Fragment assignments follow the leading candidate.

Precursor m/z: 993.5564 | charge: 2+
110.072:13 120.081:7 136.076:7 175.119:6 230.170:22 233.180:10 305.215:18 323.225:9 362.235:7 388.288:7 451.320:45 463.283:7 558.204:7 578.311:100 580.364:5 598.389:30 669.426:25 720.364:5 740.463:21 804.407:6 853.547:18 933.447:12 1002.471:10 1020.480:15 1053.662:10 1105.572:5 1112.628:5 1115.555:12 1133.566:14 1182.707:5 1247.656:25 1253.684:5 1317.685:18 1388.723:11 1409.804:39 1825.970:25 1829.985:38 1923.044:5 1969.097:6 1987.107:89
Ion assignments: 578.311 [b3] | 451.320 [y1] | 598.389 [y2] | 669.426 [y3] | 740.463 [y4] | 1317.685 [b10] | 853.547 [y5] | 305.215 [intact tag] | 1020.480 [b7] | 1133.566 [b8] | 933.447 [b6] | 1115.555 [b8-18] | 1388.723 [b11] | 1053.662 [y7] | 1002.471 [b7-18] | 362.235 [b1] | 463.283 [b2] | 120.081 [immonium F] | 804.407 [b5] | 1182.707 [y8] | 1105.572 [a8]
Assignment: [TMTpro]-GTDPEESILAAFK[TMTpro] 99%
PTMs: a TMTpro tag on the N-terminus and a TMTpro tag on K13
Chemical formula: C77[13C]14H146N16[15N]4O28
Theoretical neutral mass: 1985.0967 Da
Error: +0.8 ppm
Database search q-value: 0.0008
Protein: Myosin regulatory light chain 2, atrial isoform (MYL7, A0A9F2N141)
Residues: 99-111
Organism: Python bivittatus
Precursor neutral mass: 1985.098 Da
Specificity: one end was not made by the enzyme

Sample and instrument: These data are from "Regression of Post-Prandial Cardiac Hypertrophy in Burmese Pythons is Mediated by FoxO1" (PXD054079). The biological material was derived from Python bivittatus. Experimental condition: material: heart ventricle tissue; mixed: pooled feeding timepoints (TMT multiplex). Enzyme used for proteolysis: trypsin. Instrument | Q Exactive HF-X. These are deconvoluted peaks, so an ion of higher charge, the precursor included, can appear at its 1+ m/z.